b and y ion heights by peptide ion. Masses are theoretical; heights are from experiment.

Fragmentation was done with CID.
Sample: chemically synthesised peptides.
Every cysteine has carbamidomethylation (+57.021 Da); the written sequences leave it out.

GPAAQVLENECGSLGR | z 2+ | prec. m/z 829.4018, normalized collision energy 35
<peaks>
1. 232.140/9 y(2)
2. 297.156/56 b(4)
3. 345.224/93 y(3)
4. 425.214/63 b(5)
5. 432.257/56 y(4)
6. 446.701/3 y(8)²⁺
7. 489.278/168 y(5)
8. 511.222/6 y(9)²⁺
9. 524.283/155 b(6)
10. 567.764/7 y(10)²⁺
11. 617.298/8 y(11)²⁺
12. 637.367/151 b(7)
13. 649.309/248 y(6)
14. 681.328/14 y(12)²⁺
15. 716.846/33 y(13)²⁺
16. 752.365/7 y(14)²⁺
17. 766.409/218 b(8)
18. 778.351/193 y(7)
19. 800.891/52 y(15)²⁺
20. 880.452/43 b(9)
21. 892.394/496 y(8)
22. 1009.495/93 b(10)
23. 1021.437/636 y(9)
24. 1134.521/1000 y(10)
25. 1169.526/79 b(11)
26. 1226.547/31 b(12)
27. 1233.589/452 y(11)
28. 1313.579/61 b(13)
29. 1361.648/152 y(12)
30. 1426.663/101 b(14)
31. 1432.685/44 y(13)
32. 1483.685/37 b(15)
33. 1503.722/18 y(14)
</peaks>

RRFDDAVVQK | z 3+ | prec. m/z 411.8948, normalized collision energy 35
<peaks>
1. 138.089/1 y(2)²⁺
2. 147.113/104 y(1)
3. 157.108/13 b(2)²⁺
4. 187.624/2 y(3)²⁺
5. 230.643/5 b(3)²⁺
6. 237.158/2 y(4)²⁺
7. 272.676/1 y(5)²⁺
8. 275.171/30 y(2)
9. 288.156/643 b(4)²⁺
10. 313.210/12 b(2)
11. 330.190/2 y(6)²⁺
12. 345.670/657 b(5)²⁺
13. 374.240/54 y(3)
14. 381.188/94 b(6)²⁺
15. 387.703/1 y(7)²⁺
16. 430.722/504 b(7)²⁺
17. 460.278/5 b(3)
18. 461.237/5 y(8)²⁺
19. 473.308/39 y(4)
20. 480.257/706 b(8)²⁺
21. 539.288/3 y(9)²⁺
22. 544.286/1000 b(9)²⁺
23. 544.345/1000 y(5)
24. 575.305/34 b(4)
25. 659.372/142 y(6)
26. 690.332/25 b(5)
27. 761.369/1 b(6)
28. 860.437/10 b(7)
29. 921.468/2 y(8)
30. 959.506/9 b(8)
</peaks>

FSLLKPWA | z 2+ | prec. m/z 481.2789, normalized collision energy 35
<peaks>
1. 235.108/345 b(2)
2. 251.145/1 y(4)²⁺
3. 276.134/13 y(2)
4. 348.192/95 b(3)
5. 364.229/142 y(6)²⁺
6. 373.187/154 y(3)
7. 407.745/11 y(7)²⁺
8. 436.755/259 b(7)²⁺
9. 461.276/214 b(4)
10. 501.282/412 y(4)
11. 589.371/59 b(5)
12. 614.366/623 y(5)
13. 686.424/13 b(6)
14. 727.450/1000 y(6)
15. 814.482/156 y(7)
16. 872.503/131 b(7)
</peaks>

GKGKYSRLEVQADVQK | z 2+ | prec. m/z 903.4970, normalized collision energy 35
<peaks>
1. 275.171/40 y(2)
2. 371.240/39 b(4)
3. 374.240/257 y(3)
4. 489.267/95 y(4)
5. 510.285/19 b(9)²⁺
6. 534.303/33 b(5)
7. 560.304/150 y(5)
8. 623.849/58 b(11)²⁺
9. 659.367/154 b(12)²⁺
10. 688.362/119 y(6)
11. 716.881/353 b(13)²⁺
12. 718.381/70 y(12)²⁺
13. 766.415/528 b(14)²⁺
14. 777.437/109 b(7)
15. 782.428/118 y(13)²⁺
16. 787.431/275 y(7)
17. 810.939/327 y(14)²⁺
18. 830.444/1000 b(15)²⁺
19. 890.521/49 b(8)
20. 916.473/69 y(8)
21. 1019.563/459 b(9)
22. 1029.557/27 y(9)
23. 1118.632/316 b(10)
24. 1185.659/35 y(10)
25. 1246.690/392 b(11)
26. 1272.691/91 y(11)
27. 1317.727/142 b(12)
28. 1432.754/769 b(13)
29. 1435.754/101 y(12)
30. 1531.823/286 b(14)
31. 1563.849/12 y(13)
</peaks>